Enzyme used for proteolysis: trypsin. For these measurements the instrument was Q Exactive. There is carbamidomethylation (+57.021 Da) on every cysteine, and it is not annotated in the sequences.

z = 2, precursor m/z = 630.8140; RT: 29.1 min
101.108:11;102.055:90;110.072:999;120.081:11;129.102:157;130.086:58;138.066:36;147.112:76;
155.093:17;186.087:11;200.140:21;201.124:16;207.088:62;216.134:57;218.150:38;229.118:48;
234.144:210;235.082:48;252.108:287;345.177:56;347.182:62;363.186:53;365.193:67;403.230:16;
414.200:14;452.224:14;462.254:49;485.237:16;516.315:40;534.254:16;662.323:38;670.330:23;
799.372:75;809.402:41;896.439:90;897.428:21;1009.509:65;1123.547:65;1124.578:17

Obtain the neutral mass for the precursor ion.
Subtract 1.00728 from the m/z and multiply the result by 2: 1259.613 Da.

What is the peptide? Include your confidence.
HNISFAEVESK
Probability: 99%
Also possible: nothing close

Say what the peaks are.
101.108 is imm K | 102.055 is imm E | 110.072 is imm H | 120.081 is imm F | 129.102 is y_1-H2O | 130.086 is y_1-NH3 | 147.112 is y_1 | 201.124 is IS internal | 216.134 is y_2-H2O | 229.118 is EV internal | 234.144 is y_2 | 235.082 is b_2-NH3 | 252.108 is b_2 | 345.177 is y_3-H2O | 347.182 is b_3-H2O | 363.186 is y_3 | 365.193 is b_3 | 452.224 is b_4 | 462.254 is y_4 | 670.330 is b_6 | 799.372 is b_7 | 809.402 is y_7 | 896.439 is y_8 | 1009.509 is y_9 | 1123.547 is y_10

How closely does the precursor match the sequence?
The calculated m/z equals 630.8146; accordingly, the error equals -0.9 ppm.

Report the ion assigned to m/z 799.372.
m/z 799.372 = b_7; the first 7 residues (HNISFAE), charge 1+.

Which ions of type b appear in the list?
b2, b3, b4, b6 and b7.

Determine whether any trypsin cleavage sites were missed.
No.